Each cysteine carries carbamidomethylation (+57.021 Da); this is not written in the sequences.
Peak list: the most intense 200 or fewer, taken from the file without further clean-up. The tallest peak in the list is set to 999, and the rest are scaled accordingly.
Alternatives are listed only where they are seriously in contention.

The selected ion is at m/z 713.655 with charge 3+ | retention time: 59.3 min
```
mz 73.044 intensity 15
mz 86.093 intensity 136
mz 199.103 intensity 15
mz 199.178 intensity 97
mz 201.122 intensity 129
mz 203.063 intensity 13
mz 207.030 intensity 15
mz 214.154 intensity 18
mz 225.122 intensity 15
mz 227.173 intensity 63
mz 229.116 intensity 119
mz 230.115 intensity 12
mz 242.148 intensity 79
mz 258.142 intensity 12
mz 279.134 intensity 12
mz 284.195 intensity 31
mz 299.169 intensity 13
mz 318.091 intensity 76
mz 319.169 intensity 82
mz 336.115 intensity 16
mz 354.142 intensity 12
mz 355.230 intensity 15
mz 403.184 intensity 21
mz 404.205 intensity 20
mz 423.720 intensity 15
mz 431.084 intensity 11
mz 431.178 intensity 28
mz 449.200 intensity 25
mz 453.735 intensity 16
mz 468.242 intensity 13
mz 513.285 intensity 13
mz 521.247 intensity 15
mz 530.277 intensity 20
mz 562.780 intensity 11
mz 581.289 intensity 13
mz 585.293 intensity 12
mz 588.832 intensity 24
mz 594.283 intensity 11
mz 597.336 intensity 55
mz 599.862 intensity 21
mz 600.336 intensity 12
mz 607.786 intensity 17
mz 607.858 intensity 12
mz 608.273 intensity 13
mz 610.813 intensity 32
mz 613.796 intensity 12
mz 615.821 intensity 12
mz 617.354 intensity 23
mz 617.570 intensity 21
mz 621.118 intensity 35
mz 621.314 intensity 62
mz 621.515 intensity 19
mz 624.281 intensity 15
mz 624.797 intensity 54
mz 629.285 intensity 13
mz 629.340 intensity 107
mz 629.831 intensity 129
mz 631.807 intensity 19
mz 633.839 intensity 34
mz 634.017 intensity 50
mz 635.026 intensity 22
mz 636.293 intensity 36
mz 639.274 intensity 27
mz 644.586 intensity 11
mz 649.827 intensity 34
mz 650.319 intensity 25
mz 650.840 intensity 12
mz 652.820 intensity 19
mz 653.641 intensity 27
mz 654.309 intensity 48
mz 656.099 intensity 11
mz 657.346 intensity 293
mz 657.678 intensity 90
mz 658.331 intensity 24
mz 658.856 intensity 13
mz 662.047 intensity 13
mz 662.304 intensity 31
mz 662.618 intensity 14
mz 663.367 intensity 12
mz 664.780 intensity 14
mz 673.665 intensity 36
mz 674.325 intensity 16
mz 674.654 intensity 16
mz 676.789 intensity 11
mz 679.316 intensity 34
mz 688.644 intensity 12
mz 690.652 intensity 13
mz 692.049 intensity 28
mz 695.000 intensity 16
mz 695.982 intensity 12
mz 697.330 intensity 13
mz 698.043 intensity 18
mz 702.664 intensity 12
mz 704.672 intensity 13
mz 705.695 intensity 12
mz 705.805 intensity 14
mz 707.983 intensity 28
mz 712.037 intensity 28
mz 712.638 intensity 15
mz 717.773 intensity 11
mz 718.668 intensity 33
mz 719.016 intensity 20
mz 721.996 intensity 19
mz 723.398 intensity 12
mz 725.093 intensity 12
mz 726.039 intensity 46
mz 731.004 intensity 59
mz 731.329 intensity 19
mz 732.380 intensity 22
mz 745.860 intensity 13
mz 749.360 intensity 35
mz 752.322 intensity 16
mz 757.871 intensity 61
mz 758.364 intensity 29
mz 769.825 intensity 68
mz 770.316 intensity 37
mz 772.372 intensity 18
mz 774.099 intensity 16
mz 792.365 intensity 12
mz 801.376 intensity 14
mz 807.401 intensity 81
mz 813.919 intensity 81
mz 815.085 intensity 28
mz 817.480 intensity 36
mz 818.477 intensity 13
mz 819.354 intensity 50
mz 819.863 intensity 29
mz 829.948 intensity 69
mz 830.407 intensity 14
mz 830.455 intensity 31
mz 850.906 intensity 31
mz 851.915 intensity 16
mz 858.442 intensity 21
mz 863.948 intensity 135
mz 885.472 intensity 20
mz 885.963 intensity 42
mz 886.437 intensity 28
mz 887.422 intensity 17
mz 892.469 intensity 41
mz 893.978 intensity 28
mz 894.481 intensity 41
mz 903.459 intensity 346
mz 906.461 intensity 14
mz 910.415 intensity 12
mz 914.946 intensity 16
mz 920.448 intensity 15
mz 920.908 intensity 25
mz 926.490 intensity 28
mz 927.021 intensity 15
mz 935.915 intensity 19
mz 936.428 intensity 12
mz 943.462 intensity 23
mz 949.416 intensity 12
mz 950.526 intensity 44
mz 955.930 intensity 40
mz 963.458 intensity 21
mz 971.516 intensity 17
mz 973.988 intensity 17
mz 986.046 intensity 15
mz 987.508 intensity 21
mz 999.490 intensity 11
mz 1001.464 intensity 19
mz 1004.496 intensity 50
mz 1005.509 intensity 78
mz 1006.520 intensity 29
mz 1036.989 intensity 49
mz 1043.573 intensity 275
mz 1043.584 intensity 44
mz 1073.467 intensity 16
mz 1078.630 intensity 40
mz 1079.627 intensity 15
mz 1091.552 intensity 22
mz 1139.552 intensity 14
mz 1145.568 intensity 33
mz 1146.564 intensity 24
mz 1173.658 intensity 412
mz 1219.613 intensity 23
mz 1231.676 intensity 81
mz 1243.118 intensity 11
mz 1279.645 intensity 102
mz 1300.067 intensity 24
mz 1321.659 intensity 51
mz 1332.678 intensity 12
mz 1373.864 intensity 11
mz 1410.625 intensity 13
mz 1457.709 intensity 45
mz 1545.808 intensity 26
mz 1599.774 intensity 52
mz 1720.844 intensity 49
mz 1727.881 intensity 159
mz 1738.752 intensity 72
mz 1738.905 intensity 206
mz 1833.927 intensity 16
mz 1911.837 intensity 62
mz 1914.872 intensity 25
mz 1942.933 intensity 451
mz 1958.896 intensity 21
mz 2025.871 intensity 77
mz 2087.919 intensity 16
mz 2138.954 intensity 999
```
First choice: IDATTVEYNMDHLDASGMR
Conf.: 90%
Other possibilities: none in contention
Calculated monoisotopic mass: 2137.9409 Da
Intensity explained: 19%
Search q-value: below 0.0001
Neutral mass: 2137.943 Da
Order not fixed by the main ion series: A3-T4, E7-M10, L13-D14, A15-R19
Matched peaks: 2138.954 is precursor | 201.122 is a2 | 229.116 is b2 | 2025.871 is y18 | 1738.752 is y15 | 769.825 is y13++ | 819.354 is y14++ | 955.930 is y17++ | 749.360 is y7 | 707.983 is precursor-NH3+++ | 886.437 is y8 | 1001.464 is y9 | 521.247 is y5

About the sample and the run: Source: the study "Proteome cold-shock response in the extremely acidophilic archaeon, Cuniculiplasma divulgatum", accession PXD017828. In terms of species, the sample is from Cuniculiplasma divulgatum. Conditions of this sample: strain: S5 (JCM 30642T); material: cells; medium: modified DSMZ medium 88. The peptides result from digestion with trypsin.